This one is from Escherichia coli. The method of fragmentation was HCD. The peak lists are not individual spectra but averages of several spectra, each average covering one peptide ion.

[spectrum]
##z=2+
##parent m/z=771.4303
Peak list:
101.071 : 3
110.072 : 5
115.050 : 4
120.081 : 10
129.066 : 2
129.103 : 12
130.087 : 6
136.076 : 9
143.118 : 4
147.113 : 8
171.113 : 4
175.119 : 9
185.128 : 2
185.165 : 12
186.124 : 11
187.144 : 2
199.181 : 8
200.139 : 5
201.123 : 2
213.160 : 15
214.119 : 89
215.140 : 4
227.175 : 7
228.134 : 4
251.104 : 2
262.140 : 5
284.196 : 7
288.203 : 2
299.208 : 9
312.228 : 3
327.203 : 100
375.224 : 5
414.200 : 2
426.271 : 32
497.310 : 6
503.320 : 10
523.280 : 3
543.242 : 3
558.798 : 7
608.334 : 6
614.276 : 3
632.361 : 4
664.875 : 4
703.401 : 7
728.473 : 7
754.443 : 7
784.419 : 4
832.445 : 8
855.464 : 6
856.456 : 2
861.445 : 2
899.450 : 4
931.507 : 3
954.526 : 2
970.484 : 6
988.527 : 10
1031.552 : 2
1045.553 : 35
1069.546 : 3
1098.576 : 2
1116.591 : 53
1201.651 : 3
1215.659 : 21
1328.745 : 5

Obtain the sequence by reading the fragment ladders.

The precursor ion (m/z 771.4303, charge 2+) has a neutral mass of 1540.846 Da.

y ladder from the C-terminus, baseline water + proton = 19.018:
y1 147.113: +128.095 = K
y2 262.140: +115.027 = D
y3 375.224: +113.084 = L/I
y4 503.320: +128.096 = K
y5 632.361: +129.041 = E
y6 703.401: +71.040 = A
y7 832.445: +129.044 = E
y8 931.507: +99.062 = V
y9 988.527: +57.020 = G
y10 1045.553: +57.026 = G
y11 1116.591: +71.038 = A
y12 1215.659: +99.068 = V
y13 1328.745: +113.086 = L/I
From the final y ion to the full peptide (MH+): 213.11 = a gap that could be G + R, or N + V

With a proton (1.007) as the starting point, the b ladder from the N-terminus reads:
b? 115.050: +114.043 = perhaps N, or G + G
b? 214.119: +99.069 = V
b? 327.203: +113.084 = L/I
b? 426.271: +99.068 = V
b? 497.310: +71.039 = A

Combined: [114.043]VLVAGGVEAEKLDK. These steps give only the mass of each gap. Mass does not tell L from I, so L stands for either.

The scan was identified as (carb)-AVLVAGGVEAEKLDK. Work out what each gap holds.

114.043: (carb)-A, 114.043 by calculation
Calculated mass 1540.846 Da; observed 1540.846 Da.

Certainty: very strong, 99%
Peak annotations:
101.071 int AG-CO
115.050 b1+
129.066 int AG
129.103 y1-H2O+
130.087 y1-NH3+
143.118 int VA-CO
147.113 y1+
171.113 int VA
185.165 int VL-CO
186.124 a2+
213.160 int VL
214.119 b2+
228.134 int VAG
262.140 y2+
284.196 int LVA
299.208 a3+
312.228 int VLV
327.203 b3+
375.224 y3+
426.271 b4+
497.310 b5+
503.320 y4+
523.280 y10++
558.798 y11++
608.334 y12++
632.361 y5+
664.875 y13++
703.401 y6+
832.445 y7+
931.507 y8+
988.527 y9+
1045.553 y10+
1098.576 y11-H2O+
1116.591 y11+
1215.659 y12+
1328.745 y13+